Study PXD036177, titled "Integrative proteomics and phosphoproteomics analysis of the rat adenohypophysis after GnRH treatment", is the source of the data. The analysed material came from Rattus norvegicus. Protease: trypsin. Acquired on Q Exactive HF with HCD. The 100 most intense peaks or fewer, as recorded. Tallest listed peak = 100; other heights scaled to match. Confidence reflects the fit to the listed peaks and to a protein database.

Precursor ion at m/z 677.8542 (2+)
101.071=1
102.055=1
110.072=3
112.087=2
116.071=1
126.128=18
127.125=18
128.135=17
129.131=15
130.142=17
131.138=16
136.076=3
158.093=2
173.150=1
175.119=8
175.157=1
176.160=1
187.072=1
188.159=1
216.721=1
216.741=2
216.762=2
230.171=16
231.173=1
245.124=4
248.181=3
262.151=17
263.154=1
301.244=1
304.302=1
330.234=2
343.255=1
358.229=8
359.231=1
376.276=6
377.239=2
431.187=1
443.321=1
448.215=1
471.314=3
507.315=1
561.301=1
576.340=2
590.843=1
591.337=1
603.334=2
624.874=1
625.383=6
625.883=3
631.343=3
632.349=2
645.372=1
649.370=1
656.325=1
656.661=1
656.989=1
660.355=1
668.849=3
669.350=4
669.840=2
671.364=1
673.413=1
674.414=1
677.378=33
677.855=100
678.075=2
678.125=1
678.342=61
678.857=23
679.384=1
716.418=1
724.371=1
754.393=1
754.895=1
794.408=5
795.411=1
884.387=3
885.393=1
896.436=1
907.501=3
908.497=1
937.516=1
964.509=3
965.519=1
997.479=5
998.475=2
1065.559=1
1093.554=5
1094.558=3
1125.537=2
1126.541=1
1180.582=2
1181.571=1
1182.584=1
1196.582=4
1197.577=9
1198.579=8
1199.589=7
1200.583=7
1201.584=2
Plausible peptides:
1. [+229.1629]-QIC[+57.0215]YLGESR, 99%
Elemental formula: C55[13C]4H96N15[15N]O18S | Theoretical neutral mass: 1353.6914 Da | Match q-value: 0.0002 | Source protein: Exportin-4 (Xpo4, A0ABK0LER7) | Organism: Rattus norvegicus | Measured neutral mass: 1353.694 Da | Stretches of unproven order: none
Peak labels: precursor++ (677.855), reporter (126.128), reporter (127.125), reporter (128.135), reporter (130.142), y2 (262.151), reporter (131.138), intact tag (230.171), reporter (129.131), b1 (358.229), y1 (175.119), b7 (1093.554), y8 (997.479), b4 (794.408), precursor-NH3++ (669.350), y2-NH3 (245.124), b3 (631.343), b5 (907.501), precursor-H2O++ (668.849), b7 iso1 (1094.558), b6 (964.509), y7 (884.387), immonium Y (136.076), b2 (471.314), a1 (330.234), y1-NH3 (158.093), y8 iso1 (998.475), immonium R-NH3 (112.087), b3 iso1 (632.349), b8 (1180.582), y4 (448.215), b4 iso1 (795.411), y7 iso1 (885.393), immonium E (102.055), a7 (1065.559), y2 iso1 (263.154), intact tag iso1 (231.173), b5 iso1 (908.497), b6 iso1 (965.519), y6 (724.371), a2 (443.321), y4-NH3 (431.187), b1 iso1 (359.231), immonium Q (101.071), int GE (187.072), y5 (561.301)